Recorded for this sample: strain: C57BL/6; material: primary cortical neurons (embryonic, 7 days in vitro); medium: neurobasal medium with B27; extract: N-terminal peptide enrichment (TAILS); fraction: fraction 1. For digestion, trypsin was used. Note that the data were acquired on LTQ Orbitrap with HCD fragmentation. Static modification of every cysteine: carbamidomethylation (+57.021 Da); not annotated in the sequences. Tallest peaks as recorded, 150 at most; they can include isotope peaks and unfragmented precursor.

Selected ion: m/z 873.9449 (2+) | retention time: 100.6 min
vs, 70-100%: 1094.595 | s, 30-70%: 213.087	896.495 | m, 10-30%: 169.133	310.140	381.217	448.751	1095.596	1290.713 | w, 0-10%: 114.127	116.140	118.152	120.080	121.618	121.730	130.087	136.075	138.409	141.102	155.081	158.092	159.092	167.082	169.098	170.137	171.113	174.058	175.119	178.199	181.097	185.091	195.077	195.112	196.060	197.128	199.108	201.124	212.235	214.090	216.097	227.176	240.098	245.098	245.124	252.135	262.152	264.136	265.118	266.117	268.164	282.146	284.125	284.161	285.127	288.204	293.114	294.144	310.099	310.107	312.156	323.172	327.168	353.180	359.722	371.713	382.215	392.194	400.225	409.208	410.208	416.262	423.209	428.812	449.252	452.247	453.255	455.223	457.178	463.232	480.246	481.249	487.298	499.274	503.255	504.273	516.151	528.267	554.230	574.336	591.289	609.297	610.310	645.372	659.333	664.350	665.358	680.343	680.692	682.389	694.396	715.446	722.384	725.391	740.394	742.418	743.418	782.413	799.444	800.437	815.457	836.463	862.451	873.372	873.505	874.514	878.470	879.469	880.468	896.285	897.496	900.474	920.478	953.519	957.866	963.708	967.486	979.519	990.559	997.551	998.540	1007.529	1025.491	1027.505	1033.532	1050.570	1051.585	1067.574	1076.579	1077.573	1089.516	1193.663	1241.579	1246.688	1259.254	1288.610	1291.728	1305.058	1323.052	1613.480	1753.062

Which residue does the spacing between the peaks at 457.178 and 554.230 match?
Between the peaks lies a gap of 97.052, matching proline (P), for which the residue mass is 97.053.

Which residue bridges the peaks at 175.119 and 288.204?
Taking the difference yields 113.085, in agreement with leucine or isoleucine (L/I), residue mass 113.084.

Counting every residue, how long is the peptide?
17 amino acid residues.

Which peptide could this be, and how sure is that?
(ac)-MAPDPVPTPGPASAQLR
How sure: almost certain, 99%
Next best: none found

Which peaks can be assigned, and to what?
int(AP-CO) 141.102
int(PG) 155.081
y(1)-NH3 158.092
int(AP) 169.098
int(PV-CO) 169.133
int(PV-CO) M+1 170.137
int(PT-CO) 171.113
b(1) 174.058
y(1) 175.119
int(PT-H2O) 181.097
int(PD-CO) 185.091
int(PV) 197.128
int(PT) 199.108
int(PD) 213.087
int(PD) M+1 214.090
b(2) 245.098
int(PGP) 252.135
int(APD) 284.125
int(APD) M+1 285.127
y(2) 288.204
int(PDP) 310.140
int(DPV) 312.156
int(PGPA) 323.172
int(PASA) 327.168
int(PTPG) 353.180
y(8)^2 400.225
int(PDPV) 409.208
int(PDPV) M+1 410.208
y(3) 416.262
y(9)^2 448.751
y(9)^2 M+1 449.252
int(PASAQ) 455.223
b(4) 457.178
y(4) 487.298
y(10)^2 499.274
b(5) 554.230
y(5) 574.336
y(6) 645.372
y(7)-NH3 725.391
y(7) 742.418
y(7) M+1 743.418
y(8)-NH3 782.413
y(8) 799.444
y(9)-NH3 879.469
y(9)-NH3 M+1 880.468
y(9) 896.495
y(9) M+1 897.496
y(10)-H2O 979.519
y(10) 997.551
y(11)-H2O 1076.579
y(11)-NH3 1077.573
y(11) 1094.595
y(11) M+1 1095.596
y(12) 1193.663
y(13) 1290.713

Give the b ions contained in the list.
b1, b2, b4 and b5.

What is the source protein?
Acyl-CoA (8-3)-desaturase (Fads1, Q920L1), residues 1 to 17.

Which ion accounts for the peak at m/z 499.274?
The ion observed at m/z 499.274 is y(10)^2. It represents the last 10 residues (TPGPASAQLR), charge 2+.